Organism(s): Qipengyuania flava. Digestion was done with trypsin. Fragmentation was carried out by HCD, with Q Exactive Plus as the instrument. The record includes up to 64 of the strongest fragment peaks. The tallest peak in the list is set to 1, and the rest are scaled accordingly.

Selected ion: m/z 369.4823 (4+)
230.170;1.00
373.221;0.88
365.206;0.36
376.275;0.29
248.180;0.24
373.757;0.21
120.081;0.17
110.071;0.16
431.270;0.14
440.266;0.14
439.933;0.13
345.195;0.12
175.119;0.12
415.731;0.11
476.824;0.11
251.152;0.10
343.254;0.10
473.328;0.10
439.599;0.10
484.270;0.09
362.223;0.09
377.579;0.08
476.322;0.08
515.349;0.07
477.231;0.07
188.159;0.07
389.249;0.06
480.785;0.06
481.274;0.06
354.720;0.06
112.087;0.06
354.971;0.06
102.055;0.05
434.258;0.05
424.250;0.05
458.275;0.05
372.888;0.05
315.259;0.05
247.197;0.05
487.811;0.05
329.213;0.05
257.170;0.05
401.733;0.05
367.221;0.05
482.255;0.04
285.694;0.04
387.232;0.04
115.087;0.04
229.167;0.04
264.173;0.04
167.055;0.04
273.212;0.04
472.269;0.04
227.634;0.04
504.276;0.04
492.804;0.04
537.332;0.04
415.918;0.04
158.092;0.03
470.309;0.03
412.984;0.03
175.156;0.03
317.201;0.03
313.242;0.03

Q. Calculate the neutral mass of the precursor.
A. Result 1473.900 Da; calc: (m/z − 1.00728) × 4.

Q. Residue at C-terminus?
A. It is lysine (K).

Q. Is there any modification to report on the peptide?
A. Yes. Mods: a TMT 6/10/11-plex tag on the N-terminus and a TMT 6/10/11-plex tag on K8.

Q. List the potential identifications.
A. [TMT6plex]-DRLDTLRK[TMT6plex]
Certainty: 99%

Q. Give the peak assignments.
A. 376.275 y1 +K[TMT6plex], 373.757 y4 2+ +TLR, 431.270 y5 2+ +D, 487.811 y6 2+ +L, 377.579 y7 3+ +R, 345.195 b1 +[TMT6plex]-D, 251.152 b2 2+ +R, 365.206 b4 2+ +LD, 415.731 b5 2+ +T, 472.269 b6 2+ +L, 367.221 b7 3+ +R, 515.349 y2-NH3, 484.270 b2-NH3, 317.201 a1, 112.087 immonium R-NH3, 230.170 whole tag

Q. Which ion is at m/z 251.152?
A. It is b2 2+ at m/z 251.152: the first 2 residues (DR), charge 2+.

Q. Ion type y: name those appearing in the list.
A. y1, y4, y5, y6 and y7.

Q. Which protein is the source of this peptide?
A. Chaperone protein ClpB (clpB, A0A5P6NAN9), residues 441 to 448.

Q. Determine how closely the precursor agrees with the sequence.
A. theoretical_mz=369.4831; error=-2.2 ppm.